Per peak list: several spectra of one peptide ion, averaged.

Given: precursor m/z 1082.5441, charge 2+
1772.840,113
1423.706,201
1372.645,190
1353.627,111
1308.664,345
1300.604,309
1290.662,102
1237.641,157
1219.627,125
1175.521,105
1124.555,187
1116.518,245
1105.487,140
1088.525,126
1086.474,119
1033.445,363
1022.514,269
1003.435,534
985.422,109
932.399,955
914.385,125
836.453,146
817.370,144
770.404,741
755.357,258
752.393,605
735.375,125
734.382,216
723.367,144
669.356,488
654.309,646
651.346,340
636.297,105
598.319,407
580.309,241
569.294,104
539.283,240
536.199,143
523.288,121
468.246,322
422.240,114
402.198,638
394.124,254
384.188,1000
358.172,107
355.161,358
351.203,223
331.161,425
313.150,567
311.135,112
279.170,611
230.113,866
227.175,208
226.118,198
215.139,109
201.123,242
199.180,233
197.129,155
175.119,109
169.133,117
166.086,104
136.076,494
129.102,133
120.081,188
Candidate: TQTAPVATPQELADYDAIIF, probability 99%
Modified residues: none | Calculated monoisotopic mass: 2163.0736 Da | Bonds covered: 12 of 19 | Protein: NAD(P)H dehydrogenase (quinone) (wrbA, P0A8G6) | Location: 55-74 | Residues the ladder does not order: T1-Q2, P5-V6, P9-E11, A13-D14, Y15-A17
Assignments:
166.086	y1
279.170	y2
230.113	b2
331.161	b3
402.198	b4
598.319	b6
669.356	b7
770.404	b8
1124.555	b11
1237.641	b12
1423.706	b14
1772.840	b17
723.367	y6-18
1022.514	y9-18
313.150	b3-18
384.188	b4-18
580.309	b6-18
651.346	b7-18
752.393	b8-18
1219.627	b12-18
1290.662	b13-18
169.133	internal PV-28
197.129	internal PV
199.180	internal II-28
226.118	internal PQ
227.175	internal II
355.161	internal PQE
394.124	internal DYD
468.246	internal PQEL
539.283	internal PQELA
654.309	internal PQELAD
120.081	Imm-F
136.076	Imm-Y

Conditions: The sample material stems from Escherichia coli. The technique used to fragment the peptides was HCD.